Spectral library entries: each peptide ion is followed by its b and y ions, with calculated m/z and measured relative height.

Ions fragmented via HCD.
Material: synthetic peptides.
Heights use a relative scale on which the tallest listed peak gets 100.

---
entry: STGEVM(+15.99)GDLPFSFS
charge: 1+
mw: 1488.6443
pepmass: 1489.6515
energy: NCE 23
MZ: [474.219,584.271,621.255,678.276,697.356,793.303,812.383,869.404,906.387,1003.440,1016.439,1115.508,1150.509,1237.541,1244.550,1301.572,1384.609]
y: [2,35,5,3,21,16,1,9,100,4,17,5,23,16,1,6,23]
label: ["b(5)","y(5)","b(6)","b(7)","y(6)","b(8)","y(7)","y(8)","b(9)","b(10)","y(9)","y(10)","b(11)","b(12)","y(11)","y(12)","b(13)"]

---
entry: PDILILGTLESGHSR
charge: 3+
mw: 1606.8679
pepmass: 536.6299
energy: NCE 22
MZ: [175.119,200.109,213.087,262.151,272.135,326.171,336.657,393.199,399.210,439.255,443.723,456.231,472.233,528.775,543.263,552.339,585.317,641.859,665.423,672.306,673.869,698.401,722.445,755.915,785.390,823.492,886.438,943.459,1056.543,1065.619]
y: [2,2,64,3,10,47,7,12,7,40,13,15,71,88,41,39,97,100,24,51,3,82,6,57,15,13,2,22,10,3]
label: ["y(1)","y(3)(2+)","b(2)","y(2)","y(5)(2+)","b(3)","y(6)(2+)","y(7)(2+)","y(3)","b(4)","y(8)(2+)","y(4)","y(9)(2+)","y(10)(2+)","y(5)","b(5)","y(11)(2+)","y(12)(2+)","b(6)","y(6)","b(13)(2+)","y(13)(2+)","b(7)","y(14)(2+)","y(7)","b(8)","y(8)","y(9)","y(10)","b(10)"]

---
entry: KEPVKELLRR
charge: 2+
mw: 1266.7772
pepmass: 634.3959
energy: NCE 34
MZ: [175.119,258.145,454.266,505.827,557.388,570.348,814.526,1010.647,1093.673]
y: [44,7,3,100,5,12,5,13,7]
label: ["y(1)","b(2)","b(4)","y(8)(2+)","y(4)","y(9)(2+)","y(6)","y(8)","b(9)"]

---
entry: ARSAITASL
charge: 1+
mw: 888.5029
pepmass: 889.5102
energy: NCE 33
MZ: [219.134,228.146,290.171,315.178,386.215,391.219,499.299,504.303,600.346,671.383,758.416]
y: [53,100,14,63,33,19,52,17,28,62,100]
label: ["y(2)","b(2)","y(3)","b(3)","b(4)","y(4)","b(5)","y(5)","b(6)","b(7)","b(8)"]

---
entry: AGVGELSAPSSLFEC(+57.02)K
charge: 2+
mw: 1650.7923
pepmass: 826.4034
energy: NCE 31
MZ: [129.066,147.113,228.134,285.156,307.143,414.198,436.186,484.231,519.750,527.282,583.254,614.314,685.352,696.339,783.371,870.403,967.455,1038.492,1125.525,1238.609,1367.651,1424.673]
y: [1,4,8,8,19,18,11,5,1,8,19,6,6,6,8,6,100,33,53,22,4,9]
label: ["b(2)","y(1)","b(3)","b(4)","y(2)","b(5)","y(3)","y(8)(2+)","y(9)(2+)","b(6)","y(4)","b(7)","b(8)","y(5)","y(6)","y(7)","y(8)","y(9)","y(10)","y(11)","y(12)","y(13)"]